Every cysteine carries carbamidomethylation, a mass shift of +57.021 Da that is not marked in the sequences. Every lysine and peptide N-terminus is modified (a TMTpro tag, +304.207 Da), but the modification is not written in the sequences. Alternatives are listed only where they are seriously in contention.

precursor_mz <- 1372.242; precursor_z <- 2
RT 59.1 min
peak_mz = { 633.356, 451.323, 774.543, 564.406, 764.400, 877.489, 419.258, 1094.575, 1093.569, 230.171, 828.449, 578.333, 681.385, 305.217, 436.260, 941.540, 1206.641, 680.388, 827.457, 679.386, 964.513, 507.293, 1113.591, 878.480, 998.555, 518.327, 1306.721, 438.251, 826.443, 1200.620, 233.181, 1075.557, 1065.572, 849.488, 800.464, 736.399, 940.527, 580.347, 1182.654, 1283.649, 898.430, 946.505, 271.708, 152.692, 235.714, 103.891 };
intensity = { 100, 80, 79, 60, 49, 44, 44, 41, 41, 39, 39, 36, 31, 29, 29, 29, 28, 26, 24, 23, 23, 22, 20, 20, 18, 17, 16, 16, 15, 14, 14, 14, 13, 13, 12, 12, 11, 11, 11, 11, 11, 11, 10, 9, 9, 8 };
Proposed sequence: NVDMLSELVQEYDEPILK (confidence 0.99)
PTMs: only the fixed ones
Calculated mass: 2742.4647 Da
Matched intensity: 57%
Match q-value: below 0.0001
Protein match: Nucleosome assembly protein 1-like 4 (Nap1l4, Q78ZA7)
Observed mass: 2742.469 Da
Order not shown by the fragments: V9-E14, P15-I16
Ions assigned:
305.22	whole tag
419.26	b1+
451.32	y1+
518.33	b2+
564.41	y2+
633.36	b3+
736.40	a4+
764.40	b4+
774.54	y4+
849.49	a5+
877.49	b5+
946.51	b6-H2O+
964.51	b6+
1075.56	b7-H2O+
1093.57	b7+
1094.58	b7+ 13C
1113.59	y16++
1206.64	b8+

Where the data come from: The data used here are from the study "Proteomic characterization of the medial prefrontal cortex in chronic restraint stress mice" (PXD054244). The biological source of the sample is Mus musculus. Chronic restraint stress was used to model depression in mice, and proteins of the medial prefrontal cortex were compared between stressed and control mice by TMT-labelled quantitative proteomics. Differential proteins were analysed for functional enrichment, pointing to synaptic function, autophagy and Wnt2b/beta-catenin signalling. Experimental condition: material: medial prefrontal cortex. Digest: trypsin. Instrument: Orbitrap Fusion Lumos.